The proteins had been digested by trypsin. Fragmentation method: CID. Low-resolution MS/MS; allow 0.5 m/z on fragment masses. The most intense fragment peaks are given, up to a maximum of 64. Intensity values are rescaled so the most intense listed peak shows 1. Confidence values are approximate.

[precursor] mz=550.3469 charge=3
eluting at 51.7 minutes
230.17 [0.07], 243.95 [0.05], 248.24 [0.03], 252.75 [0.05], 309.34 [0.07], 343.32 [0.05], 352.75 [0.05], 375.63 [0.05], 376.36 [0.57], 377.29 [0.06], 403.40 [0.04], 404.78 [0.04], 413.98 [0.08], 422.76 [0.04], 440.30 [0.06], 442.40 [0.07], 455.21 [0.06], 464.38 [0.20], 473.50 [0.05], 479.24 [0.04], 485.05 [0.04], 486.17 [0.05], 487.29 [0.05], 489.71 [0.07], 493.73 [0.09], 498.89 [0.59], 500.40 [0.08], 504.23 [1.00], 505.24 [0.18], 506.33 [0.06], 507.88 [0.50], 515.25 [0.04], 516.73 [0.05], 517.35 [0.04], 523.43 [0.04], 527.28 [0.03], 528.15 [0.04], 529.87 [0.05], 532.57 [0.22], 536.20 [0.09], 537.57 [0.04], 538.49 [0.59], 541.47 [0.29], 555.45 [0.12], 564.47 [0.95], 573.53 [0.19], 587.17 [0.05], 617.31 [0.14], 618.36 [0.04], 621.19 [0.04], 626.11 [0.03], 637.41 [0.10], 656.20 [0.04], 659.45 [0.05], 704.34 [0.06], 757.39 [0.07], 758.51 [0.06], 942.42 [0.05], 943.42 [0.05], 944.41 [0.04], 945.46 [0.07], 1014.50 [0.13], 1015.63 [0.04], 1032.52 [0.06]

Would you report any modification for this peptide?
Yes, it is modified: a TMT 6/10/11-plex tag on the N-terminus and a TMT 6/10/11-plex tag on K11.

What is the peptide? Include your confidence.
1. [TMT6plex]-LLVTTSTSLQK[TMT6plex]	99%

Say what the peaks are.
y1 (376.36), y1 M+1 (377.29), b6++ (422.76), b7-H2O++ (464.38), y2 (504.23), y2 M+1 (505.24), b8-H2O++ (507.88), b8++ (516.73), a3 (527.28), b3 (555.45), b9-H2O++ (564.47), b9++ (573.53), y3 (617.31), y3 M+1 (618.36), b10++ (637.41), y4 (704.34), b5 (757.39), b7 (945.46), b8-H2O (1014.50), b8-H2O M+1 (1015.63), b8 (1032.52)

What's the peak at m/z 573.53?
The peak at m/z 573.53 comes from b9++, that is, the first 9 residues (LLVTTSTSL), charge 2+.

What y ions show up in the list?
y1, y2, y3 and y4.